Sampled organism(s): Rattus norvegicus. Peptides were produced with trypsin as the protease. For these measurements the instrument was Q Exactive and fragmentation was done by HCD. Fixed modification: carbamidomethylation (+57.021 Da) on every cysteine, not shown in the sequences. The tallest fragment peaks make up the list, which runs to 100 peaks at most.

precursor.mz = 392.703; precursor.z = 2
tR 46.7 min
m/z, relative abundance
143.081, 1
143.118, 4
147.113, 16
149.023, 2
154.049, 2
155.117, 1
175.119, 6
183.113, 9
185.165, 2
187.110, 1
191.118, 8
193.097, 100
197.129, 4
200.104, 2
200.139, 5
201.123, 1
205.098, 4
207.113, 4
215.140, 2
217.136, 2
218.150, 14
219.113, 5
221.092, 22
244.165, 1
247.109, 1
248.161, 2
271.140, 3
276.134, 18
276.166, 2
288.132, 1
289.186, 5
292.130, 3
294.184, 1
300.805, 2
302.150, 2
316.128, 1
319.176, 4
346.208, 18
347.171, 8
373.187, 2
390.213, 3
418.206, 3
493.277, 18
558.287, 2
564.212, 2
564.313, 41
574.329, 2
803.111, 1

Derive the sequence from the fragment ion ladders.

Converting the precursor at m/z 392.703 (2+) to neutral mass gives 783.391 Da.

We read the y series from the C-terminus, starting from water plus a proton (19.018):
y1 147.113: +128.095 = K
y2 218.150: +71.037 = A
y3 289.186: +71.036 = A
y4 346.208: +57.022 = G
y5 493.277: +147.069 = F
y6 564.313: +71.036 = A
Last y ion to MH+: 220.09 = maybe G + Y; order not shown

We read the b series from the N-terminus, starting from a proton (1.007):
b2 221.092: +220.085 = maybe G + Y; order not shown
b3 292.130: +71.038 = A

Combined: <220.085>AFGAAK. These steps give only the mass of each gap.

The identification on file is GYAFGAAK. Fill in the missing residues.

220.085 = GY (calculated 220.085)
The whole peptide comes to 783.392 Da, against 783.391 measured.

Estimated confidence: confident, 99%
Assigned peaks: 147.11 = y_1, 218.15 = y_2, 289.19 = y_3, 346.21 = y_4, 493.28 = y_5, 564.31 = y_6, 221.09 = b_2, 292.13 = b_3, 200.14 = y_2-H2O, 201.12 = y_2-NH3, 193.10 = a_2, 143.08 = int AA, 191.12 = int AF-CO, 200.10 = int GAA, 205.10 = int FG, 219.11 = int AF, 276.13 = int AFG, 347.17 = int AFGA